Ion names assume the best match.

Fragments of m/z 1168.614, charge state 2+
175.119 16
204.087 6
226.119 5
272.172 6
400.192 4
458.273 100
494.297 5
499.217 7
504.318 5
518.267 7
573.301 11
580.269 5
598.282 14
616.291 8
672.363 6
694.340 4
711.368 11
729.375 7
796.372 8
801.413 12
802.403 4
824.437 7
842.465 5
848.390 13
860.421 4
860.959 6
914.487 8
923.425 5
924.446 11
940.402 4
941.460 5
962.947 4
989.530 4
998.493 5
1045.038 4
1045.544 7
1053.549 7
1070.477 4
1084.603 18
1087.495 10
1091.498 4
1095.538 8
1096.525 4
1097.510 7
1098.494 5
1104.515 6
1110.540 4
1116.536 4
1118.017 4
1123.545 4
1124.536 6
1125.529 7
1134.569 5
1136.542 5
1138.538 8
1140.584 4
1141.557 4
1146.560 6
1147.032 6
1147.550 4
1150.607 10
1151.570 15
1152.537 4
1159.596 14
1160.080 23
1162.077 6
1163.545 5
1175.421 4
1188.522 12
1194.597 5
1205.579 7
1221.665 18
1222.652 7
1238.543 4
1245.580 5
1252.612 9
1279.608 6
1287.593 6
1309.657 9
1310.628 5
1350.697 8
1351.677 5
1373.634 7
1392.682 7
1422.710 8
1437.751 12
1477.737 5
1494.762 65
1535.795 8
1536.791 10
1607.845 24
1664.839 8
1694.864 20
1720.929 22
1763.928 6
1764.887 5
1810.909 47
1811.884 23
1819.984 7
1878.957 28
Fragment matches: y1 at 175.119, y4 at 458.273, b5-H2O at 499.217, y5 at 573.301, b6-H2O at 598.282, b6 at 616.291, y6 at 672.363, b7-H2O at 711.368, b7 at 729.375, y7 at 801.413, b8-H2O at 824.437, b8 at 842.465, y16^2+ at 860.959, y8 at 914.487, y19^2+ at 989.530, y20-NH3^2+ at 1045.038, y20-NH3^2+ iso1 at 1045.544, y20^2+ at 1053.549, y10 at 1084.603, precursor-H2O^2+ at 1159.596, precursor-NH3^2+ at 1160.080, y11 at 1221.665, b12 at 1252.612, b13 at 1309.657, y12 at 1350.697, b14 at 1422.710, y13 at 1437.751, y14-NH3 at 1477.737, y14 at 1494.762, b15 at 1535.795, b15 iso1 at 1536.791, y15 at 1607.845, b16 at 1664.839, y16 at 1720.929, b17 at 1763.928, y17 at 1819.984, b18 at 1878.957
Assignment: TEQGTVLIGSEHGLIEVDPVSR
P(correct): 99%
Modifications: none
Explained intensity: 55%
Source protein: Elongator complex protein 1 (ELP1, O95163)
Residues: 28-49
Order taken from the database: T1-E2, G4-T5, P19-S21

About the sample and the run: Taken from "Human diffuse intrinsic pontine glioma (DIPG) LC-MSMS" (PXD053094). Organism(s): Homo sapiens. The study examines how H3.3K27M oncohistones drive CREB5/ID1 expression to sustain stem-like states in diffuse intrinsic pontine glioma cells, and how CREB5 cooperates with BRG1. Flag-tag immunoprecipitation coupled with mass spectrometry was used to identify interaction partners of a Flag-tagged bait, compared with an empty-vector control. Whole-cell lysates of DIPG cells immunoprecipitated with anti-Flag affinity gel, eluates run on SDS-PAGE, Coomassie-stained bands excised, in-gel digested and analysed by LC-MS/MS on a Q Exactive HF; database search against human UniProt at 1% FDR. Sample details: material: anti-Flag immunoprecipitate from whole-cell lysate; extract: Flag affinity pull-down, SDS-PAGE gel bands. Peptides were generated by digestion with trypsin. The fragmentation method was HCD, and the measurements were made on Q Exactive HF.